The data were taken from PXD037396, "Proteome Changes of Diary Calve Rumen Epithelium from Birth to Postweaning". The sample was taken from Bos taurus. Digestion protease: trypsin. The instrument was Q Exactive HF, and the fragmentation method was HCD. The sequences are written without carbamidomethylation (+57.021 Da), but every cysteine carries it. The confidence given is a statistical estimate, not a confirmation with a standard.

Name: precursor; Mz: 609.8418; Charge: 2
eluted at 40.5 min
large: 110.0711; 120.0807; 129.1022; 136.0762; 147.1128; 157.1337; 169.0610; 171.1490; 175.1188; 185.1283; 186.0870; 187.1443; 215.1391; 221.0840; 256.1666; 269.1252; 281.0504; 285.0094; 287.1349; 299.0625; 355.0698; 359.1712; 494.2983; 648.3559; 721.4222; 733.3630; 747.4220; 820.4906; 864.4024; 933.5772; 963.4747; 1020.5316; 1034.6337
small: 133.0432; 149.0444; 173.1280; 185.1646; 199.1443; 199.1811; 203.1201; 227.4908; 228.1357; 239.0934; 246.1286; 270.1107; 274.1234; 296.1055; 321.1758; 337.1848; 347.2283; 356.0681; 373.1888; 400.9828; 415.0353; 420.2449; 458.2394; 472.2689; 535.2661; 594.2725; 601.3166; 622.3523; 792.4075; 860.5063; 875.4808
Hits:
#1 VVCLVLDVSSK, 0.99
Modifications: only the fixed ones
Monoisotopic mass: 1217.6690 Da
Precursor error: +0.1 ppm
Share of listed intensity explained: 18%
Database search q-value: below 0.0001
Protein match: Calcium-activated chloride channel regulator 2 (CLCA2, A0A3Q1LZW2)
Protein's organism: Bos taurus
Precursor neutral mass: 1217.669 Da
Fragment annotation:
y1-H2O 129.1022
C(cam) immonium 133.0432
y1 147.1128
a2 171.1490
b2 199.1443
y3 321.1758
b3 359.1712
y4 420.2449
y5 535.2661
precursor-NH3++ 601.3166
y6 648.3559
y7 747.4220
y8 860.5063
y9 1020.5316